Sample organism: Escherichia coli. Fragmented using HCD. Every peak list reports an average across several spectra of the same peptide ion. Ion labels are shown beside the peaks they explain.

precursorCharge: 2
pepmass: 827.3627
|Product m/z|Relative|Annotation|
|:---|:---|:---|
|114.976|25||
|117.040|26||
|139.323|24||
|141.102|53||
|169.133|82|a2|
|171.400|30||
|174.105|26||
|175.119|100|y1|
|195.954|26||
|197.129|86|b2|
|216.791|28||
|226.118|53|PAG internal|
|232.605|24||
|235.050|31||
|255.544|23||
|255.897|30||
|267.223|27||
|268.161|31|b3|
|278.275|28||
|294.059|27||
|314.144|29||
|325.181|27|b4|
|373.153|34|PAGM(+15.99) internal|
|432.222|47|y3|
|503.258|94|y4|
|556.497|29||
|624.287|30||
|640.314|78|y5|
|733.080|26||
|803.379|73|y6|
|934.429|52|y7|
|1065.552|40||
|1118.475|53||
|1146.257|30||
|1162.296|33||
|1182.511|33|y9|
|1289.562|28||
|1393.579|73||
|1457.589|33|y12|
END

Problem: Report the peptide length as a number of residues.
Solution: It contains 14 residues.

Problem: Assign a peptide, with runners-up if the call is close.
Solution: VPAGM(+15.99)TM(+15.99)MYHAQER
Assignment confidence: fairly high, 95%
Close rivals: none found

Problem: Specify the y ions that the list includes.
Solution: y1, y3, y4, y5, y6, y7, y9 and y12.

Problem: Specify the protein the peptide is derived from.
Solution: Respiratory nitrate reductase 1 alpha chain (narG, P09152), residues 1155 to 1168.